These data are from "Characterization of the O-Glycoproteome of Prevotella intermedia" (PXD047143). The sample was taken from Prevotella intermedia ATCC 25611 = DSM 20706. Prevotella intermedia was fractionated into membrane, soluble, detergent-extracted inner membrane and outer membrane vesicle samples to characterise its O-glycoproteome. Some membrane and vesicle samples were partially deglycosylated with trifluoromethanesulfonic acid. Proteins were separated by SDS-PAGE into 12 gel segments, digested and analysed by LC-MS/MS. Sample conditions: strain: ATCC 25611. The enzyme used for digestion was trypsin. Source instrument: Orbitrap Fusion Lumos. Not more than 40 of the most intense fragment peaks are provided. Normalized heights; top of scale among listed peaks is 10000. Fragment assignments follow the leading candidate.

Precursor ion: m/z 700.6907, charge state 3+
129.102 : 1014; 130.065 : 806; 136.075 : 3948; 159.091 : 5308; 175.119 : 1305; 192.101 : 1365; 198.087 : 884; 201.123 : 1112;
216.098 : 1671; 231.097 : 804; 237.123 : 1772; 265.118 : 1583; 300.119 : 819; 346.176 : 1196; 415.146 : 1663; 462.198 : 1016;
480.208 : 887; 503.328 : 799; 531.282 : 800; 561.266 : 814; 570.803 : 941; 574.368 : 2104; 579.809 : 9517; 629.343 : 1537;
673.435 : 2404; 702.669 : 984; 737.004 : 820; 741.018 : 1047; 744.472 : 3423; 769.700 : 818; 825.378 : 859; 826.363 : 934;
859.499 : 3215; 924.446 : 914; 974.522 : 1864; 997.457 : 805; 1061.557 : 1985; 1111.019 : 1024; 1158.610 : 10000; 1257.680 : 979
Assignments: y1 +R at 175.119, y4 +TVK at 503.328, y5 +A at 574.368, y6 +V at 673.435, y7 +A at 744.472, y8 +N[Deamidated] at 859.499, y9 +D at 974.522, y10 +S at 1061.557, y10²⁺ at 531.282, y11 +P at 1158.610, y11²⁺ at 579.809, y12 +V at 1257.680, y12²⁺ at 629.343, b2 +YT at 265.118, b4 +NT at 480.208, y11-H2O²⁺ at 570.803, b4-H2O at 462.198, b7-H2O at 825.378, b7-NH3 at 826.363, b8-H2O at 924.446, a2 at 237.123, int. TN-H2O at 198.087, int. SI at 201.123, int. TN at 216.098, int. PSD at 300.119, int. PSDN[Deamidated] at 415.146, Imm-Y at 136.075
Sequences that fit:
#1 YTNTYSIVPSDN[Deamidated]AVATVKR | high
Elemental formula: C92H146N24O32 | Calculated monoisotopic mass: 2099.0535 Da | Bond coverage: 12 of 18 | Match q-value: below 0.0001 | From protein: SusC/RagA family protein (CUB97_06180, A0A2M8M9J5) | Species: Prevotella intermedia | Measured neutral mass: 2099.050 Da